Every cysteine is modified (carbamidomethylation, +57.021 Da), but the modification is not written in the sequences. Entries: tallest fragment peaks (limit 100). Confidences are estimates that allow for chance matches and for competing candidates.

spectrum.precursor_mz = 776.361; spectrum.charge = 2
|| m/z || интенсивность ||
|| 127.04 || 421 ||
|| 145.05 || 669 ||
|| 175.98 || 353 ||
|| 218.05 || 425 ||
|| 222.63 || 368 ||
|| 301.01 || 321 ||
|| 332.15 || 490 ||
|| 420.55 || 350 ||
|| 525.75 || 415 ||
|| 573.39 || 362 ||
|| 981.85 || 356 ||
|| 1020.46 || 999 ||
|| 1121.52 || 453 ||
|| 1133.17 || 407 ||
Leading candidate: TTEVTPSGESGNSTGK (0.60); alternatively something else (0.40)
Precursor neutral mass: 1550.707 Da
Peak labels: 1020.46 y11, 332.15 b3, 1121.52 y12

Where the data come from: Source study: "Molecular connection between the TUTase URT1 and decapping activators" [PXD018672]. In terms of species, the sample is from Arabidopsis thaliana. The proteins were cleaved with trypsin.